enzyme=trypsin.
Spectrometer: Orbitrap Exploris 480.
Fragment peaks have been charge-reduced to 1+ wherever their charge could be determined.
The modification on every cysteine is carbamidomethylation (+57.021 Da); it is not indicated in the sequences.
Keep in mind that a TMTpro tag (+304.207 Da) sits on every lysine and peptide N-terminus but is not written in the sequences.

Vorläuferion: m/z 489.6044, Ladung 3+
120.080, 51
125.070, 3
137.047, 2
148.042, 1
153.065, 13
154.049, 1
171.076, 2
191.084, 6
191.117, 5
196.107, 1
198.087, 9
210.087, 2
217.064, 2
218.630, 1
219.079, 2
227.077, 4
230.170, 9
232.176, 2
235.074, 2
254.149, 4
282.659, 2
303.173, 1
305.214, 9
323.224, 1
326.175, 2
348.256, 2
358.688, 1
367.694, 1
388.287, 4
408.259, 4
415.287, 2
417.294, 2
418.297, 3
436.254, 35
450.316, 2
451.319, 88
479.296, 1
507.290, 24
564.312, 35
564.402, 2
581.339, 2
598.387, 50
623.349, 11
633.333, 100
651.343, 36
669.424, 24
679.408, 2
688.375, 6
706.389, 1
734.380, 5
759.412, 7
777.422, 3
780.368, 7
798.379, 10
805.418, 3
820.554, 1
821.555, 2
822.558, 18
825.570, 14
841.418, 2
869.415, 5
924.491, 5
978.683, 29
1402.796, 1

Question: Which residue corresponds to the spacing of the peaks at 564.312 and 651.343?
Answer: A residue mass of 87.032, that of serine (S), matches the observed gap of 87.031.

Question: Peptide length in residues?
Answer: 8 residues.

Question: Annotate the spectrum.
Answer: 451.319: y1 +K | 598.387: y2 +F | 669.424: y3 +A | 436.254: b1 +M | 507.290: b2 +A | 564.312: b3 +G | 651.343: b4 +S | 798.379: b5 +M(ox) | 869.415: b6 +A | 633.333: b4-H2O | 734.380: b5-CH4SO | 780.368: b5-H2O | 805.418: b6-CH4SO | 408.259: a1 | 479.296: a2 | 623.349: a4 | 841.418: a6 | 191.084: int. M(ox)A-CO | 217.064: int. SM(ox)-H2O | 219.079: int. M(ox)A | 235.074: int. SM(ox) | 120.080: immonium F | 305.214: intact tag

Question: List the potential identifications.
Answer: {"MAGSM(ox)AFK": "secure"}

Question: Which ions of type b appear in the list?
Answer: b1, b2, b3, b4, b5 and b6.

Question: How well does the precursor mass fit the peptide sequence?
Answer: The error is -0.3 ppm, given a calculated m/z of 489.6046.

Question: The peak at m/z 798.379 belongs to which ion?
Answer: The ion observed at m/z 798.379 is b5. It represents the first 5 residues (MAGSM), charge 1+.

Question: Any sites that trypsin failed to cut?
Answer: No, none.